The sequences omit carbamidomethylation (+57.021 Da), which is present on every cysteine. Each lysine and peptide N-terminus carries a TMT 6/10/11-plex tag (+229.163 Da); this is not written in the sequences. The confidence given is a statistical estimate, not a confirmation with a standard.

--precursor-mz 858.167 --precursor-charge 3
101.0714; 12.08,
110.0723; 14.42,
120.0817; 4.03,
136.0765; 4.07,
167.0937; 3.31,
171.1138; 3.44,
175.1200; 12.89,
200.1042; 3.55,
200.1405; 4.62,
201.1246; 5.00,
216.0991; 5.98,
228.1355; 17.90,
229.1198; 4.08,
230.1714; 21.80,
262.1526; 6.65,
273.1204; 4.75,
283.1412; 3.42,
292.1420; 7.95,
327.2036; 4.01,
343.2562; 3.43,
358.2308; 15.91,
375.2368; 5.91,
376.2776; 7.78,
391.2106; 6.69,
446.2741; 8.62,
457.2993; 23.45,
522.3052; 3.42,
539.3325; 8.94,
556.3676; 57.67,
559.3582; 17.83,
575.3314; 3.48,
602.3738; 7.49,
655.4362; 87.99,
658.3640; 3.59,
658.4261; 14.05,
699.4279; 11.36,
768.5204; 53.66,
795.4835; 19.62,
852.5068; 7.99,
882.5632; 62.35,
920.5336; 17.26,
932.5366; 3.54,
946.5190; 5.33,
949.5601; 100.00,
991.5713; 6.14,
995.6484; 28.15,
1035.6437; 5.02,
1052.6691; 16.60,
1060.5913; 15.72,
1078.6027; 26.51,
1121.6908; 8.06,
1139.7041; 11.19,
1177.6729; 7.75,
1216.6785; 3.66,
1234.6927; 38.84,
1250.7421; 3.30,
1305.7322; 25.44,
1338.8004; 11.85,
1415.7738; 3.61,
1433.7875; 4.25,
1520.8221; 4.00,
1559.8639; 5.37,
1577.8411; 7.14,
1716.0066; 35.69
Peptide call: QVVVLNLGSQAGVEPGHVLALSR [99%]
Elemental formula: C111[13C]4H195N32[15N]O33
Bond coverage: 22 of 22
Source protein: LysM peptidoglycan-binding domain-containing protein (H16_A3701, Q0K5G4)
Position in protein: 315-337
Protein's organism: Cupriavidus necator
Precursor neutral mass: 2571.479 Da
Stretches of unproven order: none
Labelled peaks: {"175.12": "y1", "262.15": "y2", "375.24": "y3", "446.27": "y4", "559.36": "y5", "658.43": "y6", "795.48": "y7", "852.51": "y8", "949.56": "y9", "1078.60": "y10", "1177.67": "y11", "1234.69": "y12", "1305.73": "y13", "1433.79": "y14", "1520.82": "y15", "1577.84": "y16", "358.23": "b1", "457.30": "b2", "556.37": "b3", "655.44": "b4", "768.52": "b5", "882.56": "b6", "995.65": "b7", "1052.67": "b8", "1139.70": "b9", "1338.80": "b11", "932.54": "y9-NH3", "1060.59": "y10-H2O", "1216.68": "y12-H2O", "1415.77": "y14-H2O", "1035.64": "b8-NH3", "1121.69": "b9-H2O", "1250.74": "b10-NH3", "171.11": "LG internal", "200.10": "QA internal", "200.14": "LN-CO internal", "201.12": "LS internal", "216.10": "SQ internal", "228.14": "LN internal", "229.12": "VE internal", "273.12": "GSQ internal", "292.14": "PGH internal", "327.20": "VLN internal", "391.21": "PGHV internal", "575.33": "PGHVLA internal", "101.07": "imm Q", "110.07": "imm H", "230.17": "cleaved tag"}

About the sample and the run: Species sampled: Cupriavidus necator H16. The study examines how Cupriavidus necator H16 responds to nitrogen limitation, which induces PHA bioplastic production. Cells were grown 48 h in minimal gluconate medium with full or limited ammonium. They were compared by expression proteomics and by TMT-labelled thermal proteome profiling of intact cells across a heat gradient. Sample details: strain: H16; material: cells. Digestion protease: trypsin. The mass spectrometer used for acquisition was Q Exactive. Note that fragments of known charge are reported as if singly charged.